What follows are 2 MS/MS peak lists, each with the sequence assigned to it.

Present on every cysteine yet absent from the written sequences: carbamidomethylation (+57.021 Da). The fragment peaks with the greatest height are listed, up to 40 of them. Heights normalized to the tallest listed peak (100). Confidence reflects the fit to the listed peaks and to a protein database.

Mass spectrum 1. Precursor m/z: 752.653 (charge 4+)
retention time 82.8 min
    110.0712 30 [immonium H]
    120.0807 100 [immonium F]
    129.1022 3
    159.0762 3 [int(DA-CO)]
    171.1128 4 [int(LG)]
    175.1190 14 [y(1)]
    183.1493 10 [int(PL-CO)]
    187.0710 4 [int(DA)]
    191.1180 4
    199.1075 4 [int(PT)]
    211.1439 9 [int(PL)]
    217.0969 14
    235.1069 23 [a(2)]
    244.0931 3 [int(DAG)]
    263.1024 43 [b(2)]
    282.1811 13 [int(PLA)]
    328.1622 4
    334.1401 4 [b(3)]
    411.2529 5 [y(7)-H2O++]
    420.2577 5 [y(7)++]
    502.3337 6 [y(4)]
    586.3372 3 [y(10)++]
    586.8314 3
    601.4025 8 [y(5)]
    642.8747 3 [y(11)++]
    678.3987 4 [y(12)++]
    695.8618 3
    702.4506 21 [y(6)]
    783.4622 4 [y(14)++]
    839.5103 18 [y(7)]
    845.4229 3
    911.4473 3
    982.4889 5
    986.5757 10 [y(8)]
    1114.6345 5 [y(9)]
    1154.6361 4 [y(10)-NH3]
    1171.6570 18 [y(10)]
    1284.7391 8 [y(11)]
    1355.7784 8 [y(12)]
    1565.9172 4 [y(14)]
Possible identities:
1. FDAGSGMATIRHPTPLALGQFHTVTLLR - strong, 90%
Calculated monoisotopic mass: 3006.5862 Da
Neutral mass: 3006.583 Da
Residues whose order the peaks leave open: F1-D2, G4-T14, P15-L16, T25-L27

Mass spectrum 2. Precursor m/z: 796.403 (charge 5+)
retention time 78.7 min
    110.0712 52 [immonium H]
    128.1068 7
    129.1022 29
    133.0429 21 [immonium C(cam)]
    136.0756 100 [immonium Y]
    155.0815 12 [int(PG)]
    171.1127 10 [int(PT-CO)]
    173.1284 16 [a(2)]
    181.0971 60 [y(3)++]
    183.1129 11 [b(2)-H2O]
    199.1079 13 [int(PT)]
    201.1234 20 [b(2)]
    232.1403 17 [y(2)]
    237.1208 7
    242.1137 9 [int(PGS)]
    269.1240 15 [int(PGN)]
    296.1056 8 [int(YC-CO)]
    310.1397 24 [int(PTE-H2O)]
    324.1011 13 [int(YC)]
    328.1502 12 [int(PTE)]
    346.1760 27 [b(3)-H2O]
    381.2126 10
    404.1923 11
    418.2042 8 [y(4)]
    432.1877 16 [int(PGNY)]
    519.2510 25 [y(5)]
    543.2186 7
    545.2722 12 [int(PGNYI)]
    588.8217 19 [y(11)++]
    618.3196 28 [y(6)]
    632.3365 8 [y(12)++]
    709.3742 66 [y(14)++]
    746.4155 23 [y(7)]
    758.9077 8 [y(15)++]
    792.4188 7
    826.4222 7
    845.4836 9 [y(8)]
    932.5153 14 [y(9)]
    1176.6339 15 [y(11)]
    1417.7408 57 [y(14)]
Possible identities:
1. VTYCPTEPGNYIINIKFADQHVPGSPFSVKVTGEGR - strong, 90%
Calculated monoisotopic mass: 3976.9782 Da
Neutral mass: 3976.979 Da
Residues whose order the peaks leave open: V1-T2, Y3-H21, P23-G24, P26-F27, G35-R36

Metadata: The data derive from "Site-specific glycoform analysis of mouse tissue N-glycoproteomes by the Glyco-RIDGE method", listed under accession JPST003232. Sample species: Mus musculus. Proteolysis: trypsin. Instrument | LTQ Orbitrap Velos.